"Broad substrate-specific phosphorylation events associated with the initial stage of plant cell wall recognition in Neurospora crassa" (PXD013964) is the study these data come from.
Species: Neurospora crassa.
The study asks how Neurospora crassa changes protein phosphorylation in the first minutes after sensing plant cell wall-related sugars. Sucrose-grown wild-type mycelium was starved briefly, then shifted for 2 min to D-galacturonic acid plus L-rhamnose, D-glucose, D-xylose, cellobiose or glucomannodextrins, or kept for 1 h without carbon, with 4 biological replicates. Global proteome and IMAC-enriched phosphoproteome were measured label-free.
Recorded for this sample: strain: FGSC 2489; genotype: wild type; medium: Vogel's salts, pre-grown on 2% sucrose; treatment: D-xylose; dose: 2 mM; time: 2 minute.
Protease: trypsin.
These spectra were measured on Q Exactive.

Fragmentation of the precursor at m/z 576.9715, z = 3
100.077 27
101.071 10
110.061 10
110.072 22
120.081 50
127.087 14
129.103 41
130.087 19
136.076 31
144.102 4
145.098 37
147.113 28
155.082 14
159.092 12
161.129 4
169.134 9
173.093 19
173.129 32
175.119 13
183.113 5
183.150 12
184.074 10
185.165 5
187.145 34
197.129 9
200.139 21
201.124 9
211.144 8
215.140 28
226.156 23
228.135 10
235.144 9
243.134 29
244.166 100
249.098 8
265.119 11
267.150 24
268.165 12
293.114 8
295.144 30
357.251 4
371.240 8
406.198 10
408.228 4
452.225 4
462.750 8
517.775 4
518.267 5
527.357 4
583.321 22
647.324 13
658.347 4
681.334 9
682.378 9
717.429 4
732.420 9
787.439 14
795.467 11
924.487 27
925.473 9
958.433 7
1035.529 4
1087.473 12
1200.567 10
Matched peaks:
m/z 101.071: imm. Q
m/z 110.072: imm. H
m/z 129.103: y1-H2O
m/z 130.087: y1-NH3
m/z 136.076: imm. Y
m/z 145.098: a2
m/z 147.113: y1
m/z 155.082: b2-H2O
m/z 173.093: b2
m/z 226.156: y2-H2O
m/z 244.166: y2
m/z 268.165: b3-H2O
m/z 357.251: y3
m/z 406.198: internal LEY
m/z 462.750: y8²⁺
m/z 517.775: y9-H2O²⁺
m/z 518.267: y9-NH3²⁺
m/z 527.357: y5
m/z 787.439: y7
m/z 924.487: y8
m/z 1035.529: y9-NH3
Best hit: ATLEYVQHMEGLLPK
Chance of being right: 99%
Lower-ranked matches: -
Mods: none | Calculated mass: 1727.8916 Da | Error: +0.6 ppm | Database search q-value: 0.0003 | Species: Neurospora crassa | Residues whose order the peaks leave open: A1-T2, L3-Q7, M9-E10, G11-L12